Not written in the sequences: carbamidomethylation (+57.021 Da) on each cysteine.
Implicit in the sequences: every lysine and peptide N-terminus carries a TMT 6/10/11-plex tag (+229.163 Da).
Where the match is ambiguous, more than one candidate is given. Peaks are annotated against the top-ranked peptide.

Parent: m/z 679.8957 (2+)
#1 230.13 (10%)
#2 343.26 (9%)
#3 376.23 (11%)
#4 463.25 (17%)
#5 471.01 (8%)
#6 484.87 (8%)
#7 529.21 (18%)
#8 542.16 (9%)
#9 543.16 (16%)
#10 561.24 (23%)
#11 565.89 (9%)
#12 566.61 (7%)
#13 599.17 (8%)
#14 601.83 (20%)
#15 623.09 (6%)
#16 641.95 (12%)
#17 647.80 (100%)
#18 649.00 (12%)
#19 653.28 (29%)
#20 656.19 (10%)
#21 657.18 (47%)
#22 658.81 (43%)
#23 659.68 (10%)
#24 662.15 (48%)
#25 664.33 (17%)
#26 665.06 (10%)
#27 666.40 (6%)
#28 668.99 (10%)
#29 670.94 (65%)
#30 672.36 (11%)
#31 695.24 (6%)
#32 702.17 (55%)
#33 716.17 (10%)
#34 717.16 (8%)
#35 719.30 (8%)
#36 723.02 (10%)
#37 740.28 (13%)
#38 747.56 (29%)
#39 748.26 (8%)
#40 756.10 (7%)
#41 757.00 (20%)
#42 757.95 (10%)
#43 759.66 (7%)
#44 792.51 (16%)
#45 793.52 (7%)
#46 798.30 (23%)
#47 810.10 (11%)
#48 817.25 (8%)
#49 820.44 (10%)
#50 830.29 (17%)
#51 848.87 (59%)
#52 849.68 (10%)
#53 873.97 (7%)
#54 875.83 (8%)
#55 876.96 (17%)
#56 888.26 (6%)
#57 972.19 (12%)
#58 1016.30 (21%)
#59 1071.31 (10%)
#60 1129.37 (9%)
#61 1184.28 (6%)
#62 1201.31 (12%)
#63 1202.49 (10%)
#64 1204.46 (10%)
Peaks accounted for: 702.17 -> y6 | 817.25 -> y7 +D | 888.26 -> y8 +A | 1016.30 -> y9 +Q | 343.26 -> b1 +I | 471.01 -> b2 +Q | 542.16 -> b3 +A | 657.18 -> b4 +D | 756.10 -> b5 +V | 972.19 -> b7 +SE | 1071.31 -> b8 +V | 1184.28 -> b9 +L | 670.94 -> parent-H2O++
Leading candidate: IQADVSEVLR [99%]
Precursor error: +0.0 ppm
Cleavages seen: 8 of 9
Protein's organism: Mus musculus
Measured neutral mass: 1357.777 Da
Order not fixed by the main ion series: S6-E7

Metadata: This sample is of Mus musculus origin. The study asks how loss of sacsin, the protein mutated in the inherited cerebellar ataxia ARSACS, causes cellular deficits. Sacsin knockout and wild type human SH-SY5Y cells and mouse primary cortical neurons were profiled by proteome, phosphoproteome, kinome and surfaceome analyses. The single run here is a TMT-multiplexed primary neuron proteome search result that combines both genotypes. Proteins were proteolysed with trypsin. Precursor fragmentation: CID. Fragment tolerance: 0.5 m/z.